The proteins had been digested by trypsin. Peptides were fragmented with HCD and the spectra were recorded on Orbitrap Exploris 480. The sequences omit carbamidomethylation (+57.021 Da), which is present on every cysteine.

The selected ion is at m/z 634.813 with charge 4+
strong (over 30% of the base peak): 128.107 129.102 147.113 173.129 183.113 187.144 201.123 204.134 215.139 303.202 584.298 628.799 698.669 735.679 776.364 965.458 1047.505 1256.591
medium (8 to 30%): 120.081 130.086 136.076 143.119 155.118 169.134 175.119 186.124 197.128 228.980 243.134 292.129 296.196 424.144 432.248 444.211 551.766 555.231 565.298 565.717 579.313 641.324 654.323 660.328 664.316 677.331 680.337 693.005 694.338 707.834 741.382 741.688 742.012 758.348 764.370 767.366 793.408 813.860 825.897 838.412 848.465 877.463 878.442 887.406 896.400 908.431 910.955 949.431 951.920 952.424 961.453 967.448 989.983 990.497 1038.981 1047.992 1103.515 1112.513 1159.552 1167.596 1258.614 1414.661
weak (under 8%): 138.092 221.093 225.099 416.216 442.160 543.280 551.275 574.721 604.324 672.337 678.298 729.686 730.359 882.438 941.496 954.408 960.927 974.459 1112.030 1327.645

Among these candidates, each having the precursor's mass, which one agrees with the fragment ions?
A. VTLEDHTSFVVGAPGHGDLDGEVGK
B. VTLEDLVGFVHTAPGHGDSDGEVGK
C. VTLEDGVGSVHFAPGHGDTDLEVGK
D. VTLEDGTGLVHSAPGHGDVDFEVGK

(D)
Looking at matched b and y ions, we get 11 for A, 11 for B, 12 for C and 29 for D.

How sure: 0.99
What each peak is:
y1 147.113
y2 204.134
y3 303.202
y4 432.248
y5 579.313
y6 694.338
y7 793.408
y8 908.431
y9 965.458
y10^2+ 551.766
y11 1159.552
y12 1256.591
y12^2+ 628.799
y13 1327.645
y13^2+ 664.316
y14 1414.661
y14^2+ 707.834
y15^2+ 776.364
y16^2+ 825.897
y17^2+ 882.438
y18^2+ 910.955
y19^3+ 641.324
y20^2+ 989.983
y20^3+ 660.328
y21^2+ 1047.505
y21^3+ 698.669
y22^2+ 1112.030
y22^3+ 741.688
b2 201.123
y1-H2O 129.102
y1-NH3 130.086
y2-H2O 186.124
y15-H2O^2+ 767.366
y21-NH3^2+ 1038.981
y22-NH3^2+ 1103.515
b2-H2O 183.113
b3-H2O 296.196
a2 173.129
int(TL-CO) 187.144
int(TL-H2O) 197.128
int(TL) 215.139
int(HS) 225.099
int(LE) 243.134
Imm-F 120.081